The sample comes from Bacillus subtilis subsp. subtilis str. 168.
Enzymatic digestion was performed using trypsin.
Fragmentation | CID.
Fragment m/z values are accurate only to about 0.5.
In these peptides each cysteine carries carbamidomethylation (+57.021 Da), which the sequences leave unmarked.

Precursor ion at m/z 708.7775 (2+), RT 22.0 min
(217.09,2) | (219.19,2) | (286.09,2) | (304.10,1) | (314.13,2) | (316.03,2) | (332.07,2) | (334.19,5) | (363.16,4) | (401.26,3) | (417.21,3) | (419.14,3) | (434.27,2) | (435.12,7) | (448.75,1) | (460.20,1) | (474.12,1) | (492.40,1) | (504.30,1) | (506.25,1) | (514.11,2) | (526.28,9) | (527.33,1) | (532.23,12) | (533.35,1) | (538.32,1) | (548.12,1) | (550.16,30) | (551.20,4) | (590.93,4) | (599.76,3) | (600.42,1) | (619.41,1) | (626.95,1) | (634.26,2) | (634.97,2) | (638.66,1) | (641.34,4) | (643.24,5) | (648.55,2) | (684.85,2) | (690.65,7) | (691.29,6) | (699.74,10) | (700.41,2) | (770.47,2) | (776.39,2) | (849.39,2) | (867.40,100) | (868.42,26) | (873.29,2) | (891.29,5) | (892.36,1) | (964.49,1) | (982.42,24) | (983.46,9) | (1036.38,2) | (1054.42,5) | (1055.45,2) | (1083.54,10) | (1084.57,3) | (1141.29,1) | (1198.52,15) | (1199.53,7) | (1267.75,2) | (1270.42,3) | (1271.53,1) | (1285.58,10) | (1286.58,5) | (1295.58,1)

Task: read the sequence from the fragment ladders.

For the precursor at m/z 708.7775 in charge state 2+, the neutral mass is 1415.540 Da.

Take water plus a proton (19.018) as the start and read the y series from the C-terminus:
y 363.16: +344.14 = an unassigned stretch
y 526.28: +163.12 = Y
y 641.34: +115.06 = D
y 867.40: +226.06 = a gap, perhaps E + P, or L/I + L/I
y 982.42: +115.02 = D
y 1083.54: +101.12 = T
y 1198.52: +114.98 = D
y 1285.58: +87.06 = S
Gap between the last y ion and the whole peptide (MH+): 130.97 = M

Here is the b series, read from the N-terminus and starting from a proton (1.007):
b2 219.19: +218.18 = a gap, perhaps A + F, or A + M(+15.99), or M + S
b3 334.19: +115.00 = D
b4 435.12: +100.93 = T
b5 550.16: +115.04 = D
b 891.29: +341.13 = an unassigned stretch
b 1054.42: +163.13 = Y
b 1270.42: +216.00 = a gap, perhaps D + T, or E + S
Whole peptide (MH+, less water) minus the last b ion: 128.12 = K/Q

From these steps alone: MSDTD[226.06 Da]DY[216.00 Da](K/Q).

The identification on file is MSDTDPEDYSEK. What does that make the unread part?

226.06 = PE (calculated 226.095)
216.00 = SE (calculated 216.075)
The whole peptide comes to 1415.540 Da, against 1415.540 measured.

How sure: 99%
Peak identities: 363.16 [y3] | 526.28 [y4] | 641.34 [y5] | 867.40 [y7] | 982.42 [y8] | 1083.54 [y9] | 1198.52 [y10] | 599.76 [y10 2+] | 1285.58 [y11] | 643.24 [y11 2+] | 219.19 [b2] | 334.19 [b3] | 435.12 [b4] | 550.16 [b5] | 891.29 [b8] | 1054.42 [b9] | 1270.42 [b11] | 849.39 [y7-H2O] | 590.93 [y10-H2O 2+] | 634.26 [y11-H2O 2+] | 417.21 [b4-H2O] | 532.23 [b5-H2O] | 699.74 [prec-H2O 2+] | 527.33 [y4 isotope] | 533.35 [b5-H2O isotope] | 551.20 [b5 isotope] | 868.42 [y7 isotope] | 892.36 [b8 isotope] | 983.46 [y8 isotope] | 1055.45 [b9 isotope] | 1084.57 [y9 isotope] | 1199.53 [y10 isotope] | 1271.53 [b11 isotope] | 1286.58 [y11 isotope]